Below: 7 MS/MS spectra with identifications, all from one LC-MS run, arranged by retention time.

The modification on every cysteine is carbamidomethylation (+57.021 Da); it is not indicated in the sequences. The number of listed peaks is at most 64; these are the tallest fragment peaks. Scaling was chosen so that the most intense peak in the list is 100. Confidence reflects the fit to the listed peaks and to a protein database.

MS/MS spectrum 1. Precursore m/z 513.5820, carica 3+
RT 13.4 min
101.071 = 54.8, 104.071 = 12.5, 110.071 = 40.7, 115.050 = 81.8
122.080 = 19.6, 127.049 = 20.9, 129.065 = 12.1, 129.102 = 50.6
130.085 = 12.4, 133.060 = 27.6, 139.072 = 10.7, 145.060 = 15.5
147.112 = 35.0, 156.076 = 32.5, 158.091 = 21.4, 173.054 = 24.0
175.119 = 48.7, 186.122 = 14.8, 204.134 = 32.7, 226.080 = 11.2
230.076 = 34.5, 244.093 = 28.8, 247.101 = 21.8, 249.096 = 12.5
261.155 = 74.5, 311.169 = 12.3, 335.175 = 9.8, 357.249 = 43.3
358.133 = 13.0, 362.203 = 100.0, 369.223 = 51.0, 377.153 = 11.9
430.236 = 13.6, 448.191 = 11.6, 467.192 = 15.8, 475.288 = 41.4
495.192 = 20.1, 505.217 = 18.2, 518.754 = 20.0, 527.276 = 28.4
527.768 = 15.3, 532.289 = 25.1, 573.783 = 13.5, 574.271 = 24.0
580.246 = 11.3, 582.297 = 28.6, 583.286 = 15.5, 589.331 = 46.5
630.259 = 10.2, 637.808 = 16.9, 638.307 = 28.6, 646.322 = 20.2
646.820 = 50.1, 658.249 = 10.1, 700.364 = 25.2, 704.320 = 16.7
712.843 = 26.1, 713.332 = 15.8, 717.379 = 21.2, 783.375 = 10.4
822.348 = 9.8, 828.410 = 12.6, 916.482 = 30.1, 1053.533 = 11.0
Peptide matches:
1) GGDQQHAQQNLTGGK (0.99)
Assignments: 147.112 = y1; 204.134 = y2; 261.155 = y3; 362.203 = y4; 475.288 = y5; 589.331 = y6; 717.379 = y7; 916.482 = y9; 1053.533 = y10; 527.276 = y10++; 712.843 = y13++; 115.050 = b2; 230.076 = b3; 358.133 = b4; 822.348 = b8; 129.102 = y1-H2O; 130.085 = y1-NH3; 186.122 = y2-H2O; 700.364 = y7-NH3; 828.410 = y8-NH3; 518.754 = y10-NH3++; 582.297 = y11-H2O++; 646.322 = y12-H2O++; 646.820 = y12-NH3++; 467.192 = b9-NH3++; 145.060 = int GD-CO; 173.054 = int GD; 244.093 = int DQ; 101.071 = Imm-Q; 110.071 = Imm-H

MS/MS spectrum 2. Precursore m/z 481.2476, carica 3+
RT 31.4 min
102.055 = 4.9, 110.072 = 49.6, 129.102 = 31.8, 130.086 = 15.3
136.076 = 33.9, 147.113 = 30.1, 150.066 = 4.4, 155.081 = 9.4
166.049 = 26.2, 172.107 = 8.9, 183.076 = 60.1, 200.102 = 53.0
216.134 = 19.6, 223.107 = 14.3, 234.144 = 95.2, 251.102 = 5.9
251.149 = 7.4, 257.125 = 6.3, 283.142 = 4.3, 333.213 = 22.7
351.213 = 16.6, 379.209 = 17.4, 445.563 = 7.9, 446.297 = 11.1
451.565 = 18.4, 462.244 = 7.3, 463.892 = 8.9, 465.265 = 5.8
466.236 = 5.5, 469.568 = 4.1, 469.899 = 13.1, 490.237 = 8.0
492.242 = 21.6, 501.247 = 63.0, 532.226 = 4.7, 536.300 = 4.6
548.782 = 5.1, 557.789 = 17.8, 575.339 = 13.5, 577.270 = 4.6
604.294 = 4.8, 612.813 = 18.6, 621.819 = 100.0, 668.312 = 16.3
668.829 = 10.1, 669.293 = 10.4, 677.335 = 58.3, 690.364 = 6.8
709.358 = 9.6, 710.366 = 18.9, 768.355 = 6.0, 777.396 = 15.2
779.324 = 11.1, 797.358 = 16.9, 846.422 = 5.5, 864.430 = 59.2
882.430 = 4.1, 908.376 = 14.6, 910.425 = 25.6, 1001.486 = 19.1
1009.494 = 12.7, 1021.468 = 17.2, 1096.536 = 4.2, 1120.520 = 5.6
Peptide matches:
1) AQGALHSSDELVSK (0.99)
Assignments: 147.113 = y1; 234.144 = y2; 333.213 = y3; 446.297 = y4; 575.339 = y5; 690.364 = y6; 777.396 = y7; 864.430 = y8; 1001.486 = y9; 501.247 = y9++; 557.789 = y10++; 621.819 = y12++; 200.102 = b2; 257.125 = b3; 129.102 = y1-H2O; 130.086 = y1-NH3; 216.134 = y2-H2O; 846.422 = y8-H2O; 492.242 = y9-H2O++; 548.782 = y10-H2O++; 612.813 = y12-H2O++; 677.335 = y13-NH3++; 183.076 = b2-NH3; 172.107 = a2; 251.149 = int LH; 379.209 = int GALH; 102.055 = Imm-E; 110.072 = Imm-H

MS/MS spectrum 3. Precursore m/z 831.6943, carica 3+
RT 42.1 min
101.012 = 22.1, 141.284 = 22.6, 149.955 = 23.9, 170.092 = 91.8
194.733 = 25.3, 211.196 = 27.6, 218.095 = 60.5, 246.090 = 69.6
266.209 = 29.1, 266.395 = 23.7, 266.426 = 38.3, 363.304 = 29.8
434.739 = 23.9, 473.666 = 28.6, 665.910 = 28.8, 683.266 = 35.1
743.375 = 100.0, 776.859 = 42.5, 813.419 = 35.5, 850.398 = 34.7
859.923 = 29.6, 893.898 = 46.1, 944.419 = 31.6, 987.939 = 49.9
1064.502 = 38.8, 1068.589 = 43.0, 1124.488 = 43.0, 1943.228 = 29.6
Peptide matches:
1) NMDSASTSFSADQSPSHPTGNQAR (0.90)
Assignments: 743.375 = y7; 1064.502 = y10; 776.859 = y15++; 850.398 = y16++; 893.898 = y17++; 944.419 = y18++; 987.939 = y19++; 1124.488 = y22++; 246.090 = b2; 218.095 = a2

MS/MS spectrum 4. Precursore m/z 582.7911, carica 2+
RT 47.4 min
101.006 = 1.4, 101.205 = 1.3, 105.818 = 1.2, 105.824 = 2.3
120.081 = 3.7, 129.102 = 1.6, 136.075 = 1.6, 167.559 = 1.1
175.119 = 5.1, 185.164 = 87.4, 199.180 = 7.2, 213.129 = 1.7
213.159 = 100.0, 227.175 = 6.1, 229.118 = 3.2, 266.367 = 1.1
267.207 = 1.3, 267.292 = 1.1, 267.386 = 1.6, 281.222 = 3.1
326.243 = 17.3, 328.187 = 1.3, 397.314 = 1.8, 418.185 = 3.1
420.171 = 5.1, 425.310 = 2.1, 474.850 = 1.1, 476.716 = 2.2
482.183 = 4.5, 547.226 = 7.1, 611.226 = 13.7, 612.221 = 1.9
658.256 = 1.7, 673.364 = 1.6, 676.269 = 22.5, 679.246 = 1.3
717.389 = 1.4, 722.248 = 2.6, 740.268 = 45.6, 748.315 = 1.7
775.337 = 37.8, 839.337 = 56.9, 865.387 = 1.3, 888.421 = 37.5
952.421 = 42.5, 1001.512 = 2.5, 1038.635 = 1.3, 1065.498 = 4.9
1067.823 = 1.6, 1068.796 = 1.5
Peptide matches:
1) VLIVEECM[Oxidation]R (0.99)
Assignments: 175.119 = y1; 482.183 = y3; 611.226 = y4; 740.268 = y5; 839.337 = y6; 420.171 = y6++; 952.421 = y7; 476.716 = y7++; 1065.498 = y8; 213.159 = b2; 326.243 = b3; 425.310 = b4; 418.185 = y3-CH4SO; 547.226 = y4-CH4SO; 676.269 = y5-CH4SO; 775.337 = y6-CH4SO; 888.421 = y7-CH4SO; 1001.512 = y8-CH4SO; 185.164 = a2; 397.314 = a4; 199.180 = int LI-CO; 227.175 = int LI; 229.118 = int VE

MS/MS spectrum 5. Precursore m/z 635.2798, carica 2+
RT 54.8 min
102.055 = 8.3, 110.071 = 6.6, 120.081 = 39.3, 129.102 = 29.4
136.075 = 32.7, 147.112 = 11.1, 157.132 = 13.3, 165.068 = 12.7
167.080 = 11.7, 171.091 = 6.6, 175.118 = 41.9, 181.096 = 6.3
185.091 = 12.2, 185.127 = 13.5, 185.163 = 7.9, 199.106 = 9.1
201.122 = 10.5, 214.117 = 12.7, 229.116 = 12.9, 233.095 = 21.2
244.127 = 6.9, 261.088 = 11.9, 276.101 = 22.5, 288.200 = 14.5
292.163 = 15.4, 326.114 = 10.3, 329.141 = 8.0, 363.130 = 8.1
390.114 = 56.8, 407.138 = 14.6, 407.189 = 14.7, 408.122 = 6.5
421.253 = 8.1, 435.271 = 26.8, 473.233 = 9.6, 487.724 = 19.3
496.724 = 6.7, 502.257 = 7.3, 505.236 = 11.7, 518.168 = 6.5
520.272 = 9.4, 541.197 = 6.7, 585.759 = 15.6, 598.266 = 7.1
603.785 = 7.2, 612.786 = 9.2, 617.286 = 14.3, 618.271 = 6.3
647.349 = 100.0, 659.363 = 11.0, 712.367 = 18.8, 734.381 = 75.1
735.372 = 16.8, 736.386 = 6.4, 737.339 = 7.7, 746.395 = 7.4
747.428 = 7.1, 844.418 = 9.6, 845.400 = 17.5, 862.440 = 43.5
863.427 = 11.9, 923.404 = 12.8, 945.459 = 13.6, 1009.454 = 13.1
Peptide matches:
1) EMM[Oxidation]QSPDFIR (0.90)
Assignments: 175.118 = y1; 288.200 = y2; 435.271 = y3; 647.349 = y5; 734.381 = y6; 862.440 = y7; 505.236 = y8++; 261.088 = b2; 408.122 = b3; 844.418 = y7-H2O; 845.400 = y7-NH3; 496.724 = y8-NH3++; 390.114 = b3-H2O; 518.168 = b4-H2O; 102.055 = a1; 233.095 = a2; 167.080 = int SP-H2O; 185.091 = int SP; 276.101 = int M[Oxidation]Q; 363.130 = int M[Oxidation]QS; 407.138 = int MM[Oxidation]Q; 120.081 = Imm-F

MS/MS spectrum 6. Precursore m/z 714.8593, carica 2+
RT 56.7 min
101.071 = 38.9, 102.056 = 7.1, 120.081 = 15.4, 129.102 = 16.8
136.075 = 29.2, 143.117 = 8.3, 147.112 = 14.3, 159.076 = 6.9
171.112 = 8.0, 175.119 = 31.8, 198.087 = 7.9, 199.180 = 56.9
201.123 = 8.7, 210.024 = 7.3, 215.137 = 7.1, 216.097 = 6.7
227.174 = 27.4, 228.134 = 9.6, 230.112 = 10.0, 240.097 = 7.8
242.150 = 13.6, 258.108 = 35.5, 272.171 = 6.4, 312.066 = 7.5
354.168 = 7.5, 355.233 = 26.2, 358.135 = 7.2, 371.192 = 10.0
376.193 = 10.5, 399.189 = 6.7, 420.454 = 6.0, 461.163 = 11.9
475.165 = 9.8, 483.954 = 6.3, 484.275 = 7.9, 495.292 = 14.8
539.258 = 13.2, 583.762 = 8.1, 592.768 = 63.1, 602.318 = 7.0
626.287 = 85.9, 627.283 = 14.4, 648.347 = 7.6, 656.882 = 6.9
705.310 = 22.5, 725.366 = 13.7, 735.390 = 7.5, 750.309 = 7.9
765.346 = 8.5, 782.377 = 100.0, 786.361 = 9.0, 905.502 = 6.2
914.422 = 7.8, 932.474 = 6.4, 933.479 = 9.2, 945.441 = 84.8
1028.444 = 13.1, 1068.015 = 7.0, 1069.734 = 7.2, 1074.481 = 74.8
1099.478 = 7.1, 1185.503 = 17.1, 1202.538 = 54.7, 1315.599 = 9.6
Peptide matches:
1) ILQEYGVSYNSR (0.99)
Assignments: 175.119 = y1; 376.193 = y3; 539.258 = y4; 626.287 = y5; 782.377 = y7; 945.441 = y8; 1074.481 = y9; 1202.538 = y10; 227.174 = b2; 355.233 = b3; 484.275 = b4; 765.346 = y7-NH3; 1185.503 = y10-NH3; 592.768 = y10-H2O++; 199.180 = a2; 230.112 = int QE-CO; 240.097 = int QE-H2O; 242.150 = int LQ; 258.108 = int QE; 371.192 = int LQE; 101.071 = Imm-Q; 102.056 = Imm-E; 136.075 = Imm-Y

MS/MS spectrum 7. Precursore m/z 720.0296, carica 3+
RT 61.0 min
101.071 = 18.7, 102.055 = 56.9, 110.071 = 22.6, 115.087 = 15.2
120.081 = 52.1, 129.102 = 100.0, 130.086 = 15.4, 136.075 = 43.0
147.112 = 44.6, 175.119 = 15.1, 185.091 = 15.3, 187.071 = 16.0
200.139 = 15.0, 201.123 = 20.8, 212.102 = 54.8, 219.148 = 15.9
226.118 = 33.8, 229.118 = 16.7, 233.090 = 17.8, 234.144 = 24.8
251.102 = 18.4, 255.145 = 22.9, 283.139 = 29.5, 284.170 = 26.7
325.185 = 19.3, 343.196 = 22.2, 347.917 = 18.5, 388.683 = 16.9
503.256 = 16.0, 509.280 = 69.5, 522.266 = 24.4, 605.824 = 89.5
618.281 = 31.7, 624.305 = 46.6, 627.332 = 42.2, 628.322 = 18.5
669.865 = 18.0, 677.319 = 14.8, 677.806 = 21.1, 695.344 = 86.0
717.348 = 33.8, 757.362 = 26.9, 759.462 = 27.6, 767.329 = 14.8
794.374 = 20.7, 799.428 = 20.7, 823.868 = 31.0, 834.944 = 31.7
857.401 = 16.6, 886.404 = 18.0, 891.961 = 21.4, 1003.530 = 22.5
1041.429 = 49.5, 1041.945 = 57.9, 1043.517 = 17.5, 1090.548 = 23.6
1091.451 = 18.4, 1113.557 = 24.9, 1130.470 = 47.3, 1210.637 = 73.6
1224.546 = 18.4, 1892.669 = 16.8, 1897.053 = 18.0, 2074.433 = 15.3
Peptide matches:
1) YDPNASTAKPPSLVVDEQAR (0.90)
Assignments: 175.119 = y1; 503.256 = y4; 618.281 = y5; 717.348 = y6; 1210.637 = y11; 605.824 = y11++; 669.865 = y12++; 799.428 = y15++; 834.944 = y16++; 891.961 = y17++; 627.332 = y18+++; 251.102 = a2; 283.139 = int PNA; 101.071 = Imm-Q; 102.055 = Imm-E; 136.075 = Imm-Y
Probably co-isolated: DKVGEVEEEDVIDGHADDEVADGPAHK, charge 4, m/z 719.58; its peaks: 147.112 = y1; 284.170 = y2; 343.196 = b3; 509.280 = y5; 624.305 = y6; 628.322 = b6; 695.344 = y7; 1224.546 = y12

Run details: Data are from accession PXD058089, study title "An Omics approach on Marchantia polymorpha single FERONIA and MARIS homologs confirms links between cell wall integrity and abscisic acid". Sample from Marchantia polymorpha. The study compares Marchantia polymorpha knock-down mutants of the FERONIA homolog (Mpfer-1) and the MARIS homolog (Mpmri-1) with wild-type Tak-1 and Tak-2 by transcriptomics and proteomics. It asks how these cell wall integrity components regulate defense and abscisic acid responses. Sample conditions: run type: fraction series; material: thallus with rhizoids; pooled conditions: Tak-1, Tak-2, Mpfer-1, Mpmri-1; extract: strong cation exchange fractionation; fraction: SCX fraction 6. The peptides result from digestion with trypsin. MS2 spectra: HCD, acquired on Q Exactive Plus.